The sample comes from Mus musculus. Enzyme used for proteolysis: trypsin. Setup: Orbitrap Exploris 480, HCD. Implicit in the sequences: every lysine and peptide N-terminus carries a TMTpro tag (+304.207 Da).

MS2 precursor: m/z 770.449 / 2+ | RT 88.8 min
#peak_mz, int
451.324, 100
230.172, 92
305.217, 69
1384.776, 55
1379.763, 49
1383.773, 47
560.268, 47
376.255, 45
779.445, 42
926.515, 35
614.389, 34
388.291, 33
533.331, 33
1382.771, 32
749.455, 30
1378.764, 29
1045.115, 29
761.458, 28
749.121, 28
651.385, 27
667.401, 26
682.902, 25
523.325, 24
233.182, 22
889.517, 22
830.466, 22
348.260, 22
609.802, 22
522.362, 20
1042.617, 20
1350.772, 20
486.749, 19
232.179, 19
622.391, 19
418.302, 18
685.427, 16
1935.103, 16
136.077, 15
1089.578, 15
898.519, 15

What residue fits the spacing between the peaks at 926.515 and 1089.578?
The residue matching the gap of 163.063 is tyrosine (Y), residue mass 163.063.

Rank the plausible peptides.
1. AFQQFYK | confident

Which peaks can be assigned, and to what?
imm(Y) at 136.077, tag ion at 305.217, a(1) at 348.260, b(1) at 376.255, y(1) at 451.324, b(2) at 523.325, y(2) at 614.389, b(3) at 651.385, y(3) at 761.458, b(4) at 779.445, y(4) at 889.517, a(5) at 898.519, b(5) at 926.515, b(6) at 1089.578

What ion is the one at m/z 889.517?
The ion y(4) gives the peak at m/z 889.517; it corresponds to the last 4 residues (QFYK), charge 1+.

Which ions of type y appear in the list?
y1, y2, y3 and y4.